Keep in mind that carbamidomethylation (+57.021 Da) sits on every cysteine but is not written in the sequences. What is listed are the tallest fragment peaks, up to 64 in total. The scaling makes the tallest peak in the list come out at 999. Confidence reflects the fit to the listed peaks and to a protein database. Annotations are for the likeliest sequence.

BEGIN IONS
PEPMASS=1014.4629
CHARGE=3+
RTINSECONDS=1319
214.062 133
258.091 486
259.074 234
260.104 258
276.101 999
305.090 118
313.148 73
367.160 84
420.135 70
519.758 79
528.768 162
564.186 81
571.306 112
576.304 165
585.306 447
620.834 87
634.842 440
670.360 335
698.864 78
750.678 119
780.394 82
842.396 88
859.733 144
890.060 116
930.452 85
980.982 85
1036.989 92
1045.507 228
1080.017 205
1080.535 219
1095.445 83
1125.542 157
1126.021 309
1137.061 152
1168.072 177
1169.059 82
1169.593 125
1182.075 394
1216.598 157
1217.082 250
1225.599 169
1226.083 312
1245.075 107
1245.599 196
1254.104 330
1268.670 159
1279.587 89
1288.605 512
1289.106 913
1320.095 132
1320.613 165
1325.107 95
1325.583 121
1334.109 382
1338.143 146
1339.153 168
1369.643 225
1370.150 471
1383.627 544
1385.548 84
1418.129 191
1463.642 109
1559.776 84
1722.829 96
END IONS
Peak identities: 276.101: y2+ +CP; 528.768: b9++; 1169.593: b10+ +L; 585.306: b10++; 1268.670: b11+ +V; 634.842: b11++; 670.360: b12++ +A; 698.864: b13++ +G; 1559.776: b14+ +Y; 780.394: b14++; 1722.829: b15+ +Y; 930.452: b16++ +H; 980.982: b17++ +T; 1045.507: b18++ +E; 1125.542: b19++ +C; 1182.075: b20++ +I; 1225.599: b21++ +S; 1254.104: b22++ +G; 1334.109: b23++ +C; 1383.627: b24++ +V; 1463.642: b25++ +C; 258.091: y2-H2O+; 519.758: b9-H2O++; 576.304: b10-H2O++; 1036.989: b18-NH3++; 1216.598: b21-H2O++; 1217.082: b21-NH3++; 1245.075: b22-H2O++; 1245.599: b22-NH3++; 1325.107: b23-H2O++; 1325.583: b23-NH3++; 260.104: int CV; 305.090: int SGC; 420.135: int CVC
Interpretation: KPRPTSCQTLVAGYYHTECISGCVCP (99%)
Modifications: only the fixed ones
Formula: C128H201N37O41S4
Precursor error: +0.2 ppm
Explained intensity: 57%
Protein: Mucin-2 (Muc2, Q80Z19)
Location: 776-801
Protein's organism: Mus musculus
Neutral mass: 3040.367 Da
Cleavage: one end was not made by the enzyme
Residues the ladder does not order: K1-T9

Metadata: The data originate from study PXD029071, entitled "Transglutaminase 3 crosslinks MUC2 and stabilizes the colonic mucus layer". The specimen is from Mus musculus. Digest: trypsin. Instrument: Q Exactive HF.